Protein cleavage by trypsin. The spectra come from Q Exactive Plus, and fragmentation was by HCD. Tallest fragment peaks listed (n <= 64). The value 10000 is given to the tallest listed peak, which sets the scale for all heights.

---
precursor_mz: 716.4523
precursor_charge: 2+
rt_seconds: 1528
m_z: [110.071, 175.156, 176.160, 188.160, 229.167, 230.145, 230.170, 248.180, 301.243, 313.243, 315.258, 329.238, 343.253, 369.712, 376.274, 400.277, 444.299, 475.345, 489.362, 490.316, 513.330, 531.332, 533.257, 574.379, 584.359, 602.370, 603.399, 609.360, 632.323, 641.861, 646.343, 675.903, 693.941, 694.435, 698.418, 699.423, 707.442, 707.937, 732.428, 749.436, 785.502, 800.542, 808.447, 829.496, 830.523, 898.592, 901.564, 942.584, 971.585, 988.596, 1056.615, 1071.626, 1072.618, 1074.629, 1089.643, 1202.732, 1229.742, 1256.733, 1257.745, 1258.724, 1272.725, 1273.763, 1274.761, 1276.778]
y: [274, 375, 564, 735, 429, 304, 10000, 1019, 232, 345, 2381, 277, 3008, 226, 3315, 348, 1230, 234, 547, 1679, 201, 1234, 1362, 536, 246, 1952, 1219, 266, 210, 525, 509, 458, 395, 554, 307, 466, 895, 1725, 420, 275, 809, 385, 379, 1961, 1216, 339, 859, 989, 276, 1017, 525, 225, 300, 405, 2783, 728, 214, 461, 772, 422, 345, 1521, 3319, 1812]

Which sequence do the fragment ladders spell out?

For the precursor at m/z 716.4523 in charge state 2+, the neutral mass is 1430.890 Da.

Take water plus a proton (19.018) as the start and read the y series from the C-terminus:
y1 376.274: +357.256 = K(+229.16)
y2 490.316: +114.042 = N
y3 603.399: +113.083 = L/I
y5 830.523: +227.124 = a gap that could be A + R, or L/I + N, or Q + V
y6 901.564: +71.041 = A
y7 988.596: +87.032 = S
y8 1089.643: +101.047 = T
From the end of the y ladder to the whole peptide (MH+): 342.25 = L/I with the terminal +229.16

b ions, from the N-terminus, starting at a proton (1.007):
b1 343.253: +342.246 = L/I with the terminal +229.16
b2 444.299: +101.046 = T
b3 531.332: +87.033 = S
b4 602.370: +71.038 = A
b6 829.496: +227.126 = a gap that could be A + R, or L/I + N, or Q + V
b7 942.584: +113.088 = L/I
b8 1056.615: +114.031 = N
Going from the last b ion to the whole peptide (MH+ minus water): 357.27 = K(+229.16)

The steps fix (+229.16)-LTSA[227.126]LNK(+229.16), where a mass stands for residues that they leave open. Each L may be isoleucine.

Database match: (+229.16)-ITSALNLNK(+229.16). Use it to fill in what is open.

227.126: LN, 227.127 by calculation
Whole peptide: calculated 1430.886 Da, measured 1430.890.

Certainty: very strong, 99%
Marked peaks: [(230.170, "tag ion"), (376.274, "y1"), (343.253, "b1"), (1089.643, "y8"), (315.258, "a1"), (829.496, "b6"), (602.370, "b4"), (707.937, "p-NH3 2+"), (490.316, "y2"), (531.332, "b3"), (444.299, "b2"), (603.399, "y3"), (830.523, "y5"), (988.596, "y7"), (942.584, "b7"), (707.442, "p-H2O 2+"), (901.564, "y6"), (1056.615, "b8"), (1072.618, "y8-NH3"), (584.359, "b4-H2O"), (1071.626, "y8-H2O")]